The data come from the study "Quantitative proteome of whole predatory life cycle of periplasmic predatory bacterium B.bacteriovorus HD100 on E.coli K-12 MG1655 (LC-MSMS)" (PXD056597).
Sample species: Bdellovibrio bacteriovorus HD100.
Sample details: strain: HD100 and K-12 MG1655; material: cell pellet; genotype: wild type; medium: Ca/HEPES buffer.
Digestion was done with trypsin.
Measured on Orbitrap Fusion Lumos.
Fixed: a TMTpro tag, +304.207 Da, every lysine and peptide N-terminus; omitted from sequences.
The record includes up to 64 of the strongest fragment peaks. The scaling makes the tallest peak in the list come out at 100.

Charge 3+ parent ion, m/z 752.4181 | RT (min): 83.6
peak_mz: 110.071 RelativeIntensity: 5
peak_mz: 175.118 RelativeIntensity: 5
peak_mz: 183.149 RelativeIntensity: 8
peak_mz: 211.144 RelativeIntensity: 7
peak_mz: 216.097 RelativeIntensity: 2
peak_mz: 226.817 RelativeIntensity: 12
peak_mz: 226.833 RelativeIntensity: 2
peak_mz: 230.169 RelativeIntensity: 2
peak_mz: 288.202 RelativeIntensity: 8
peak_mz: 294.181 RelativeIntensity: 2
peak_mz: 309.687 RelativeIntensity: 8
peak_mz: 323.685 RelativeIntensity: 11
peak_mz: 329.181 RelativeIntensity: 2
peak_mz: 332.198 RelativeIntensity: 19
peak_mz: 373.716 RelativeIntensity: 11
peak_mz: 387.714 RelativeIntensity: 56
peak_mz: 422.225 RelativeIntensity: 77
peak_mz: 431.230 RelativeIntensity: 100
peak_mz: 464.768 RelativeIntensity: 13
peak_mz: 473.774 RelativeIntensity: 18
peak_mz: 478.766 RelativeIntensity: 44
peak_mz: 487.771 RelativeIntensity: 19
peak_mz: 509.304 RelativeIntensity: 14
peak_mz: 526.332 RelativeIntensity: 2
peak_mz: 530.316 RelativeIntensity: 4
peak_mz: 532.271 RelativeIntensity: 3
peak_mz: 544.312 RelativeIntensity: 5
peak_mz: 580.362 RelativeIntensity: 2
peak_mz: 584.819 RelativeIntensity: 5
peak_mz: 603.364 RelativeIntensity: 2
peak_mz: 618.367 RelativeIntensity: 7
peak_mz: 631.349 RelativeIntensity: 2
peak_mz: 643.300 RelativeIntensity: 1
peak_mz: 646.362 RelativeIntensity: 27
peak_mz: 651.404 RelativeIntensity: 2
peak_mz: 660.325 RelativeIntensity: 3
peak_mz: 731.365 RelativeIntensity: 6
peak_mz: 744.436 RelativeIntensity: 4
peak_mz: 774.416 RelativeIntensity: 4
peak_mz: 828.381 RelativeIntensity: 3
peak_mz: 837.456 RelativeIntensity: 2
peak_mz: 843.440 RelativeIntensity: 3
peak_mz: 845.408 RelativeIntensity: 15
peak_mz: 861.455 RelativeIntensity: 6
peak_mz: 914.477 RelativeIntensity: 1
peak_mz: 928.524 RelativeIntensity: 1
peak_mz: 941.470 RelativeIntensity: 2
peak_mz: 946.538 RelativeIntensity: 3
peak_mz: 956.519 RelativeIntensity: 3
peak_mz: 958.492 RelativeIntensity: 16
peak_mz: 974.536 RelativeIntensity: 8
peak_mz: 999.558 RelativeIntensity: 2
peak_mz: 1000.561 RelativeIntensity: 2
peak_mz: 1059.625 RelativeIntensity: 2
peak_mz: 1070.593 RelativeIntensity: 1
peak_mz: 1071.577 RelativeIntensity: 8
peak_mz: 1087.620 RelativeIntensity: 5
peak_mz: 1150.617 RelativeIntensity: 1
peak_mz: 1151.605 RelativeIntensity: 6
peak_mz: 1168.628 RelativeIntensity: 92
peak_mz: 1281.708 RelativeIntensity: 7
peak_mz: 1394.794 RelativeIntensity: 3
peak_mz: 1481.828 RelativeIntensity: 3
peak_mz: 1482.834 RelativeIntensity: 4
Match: FGHQSLIPLLNAQDELR [50%]; else FGHQSIIPLLNAQDELR [50%]
Mass alone cannot separate the I and L versions.
Peak identities, assuming the first:
- y1, 175.118
- y2, 288.202
- y4, 532.271
- y5, 660.325
- y6, 731.365
- y7, 845.408
- y8, 958.492
- y9, 1071.577
- y10, 1168.628
- y10++, 584.819
- y11, 1281.708
- y12, 1394.794
- y13, 1481.828
- b2, 509.304
- b3, 646.362
- b3++, 323.685
- b4, 774.416
- b4++, 387.714
- b5, 861.455
- b5++, 431.230
- b6, 974.536
- b6++, 487.771
- b7, 1087.620
- b7++, 544.312
- y5-NH3, 643.300
- y7-NH3, 828.381
- y8-NH3, 941.470
- y10-H2O, 1150.617
- y10-NH3, 1151.605
- b5-H2O, 843.440
- b5-H2O++, 422.225
- b6-H2O, 956.519
- b6-H2O++, 478.766
- b7-NH3, 1070.593
- a3, 618.367
- a6, 946.538
- a7, 1059.625
- int(IP-CO), 183.149
- int(IP), 211.144
- int(QS), 216.097
- int(QSL), 329.181
- imm(H), 110.071
- y13 M+1, 1482.834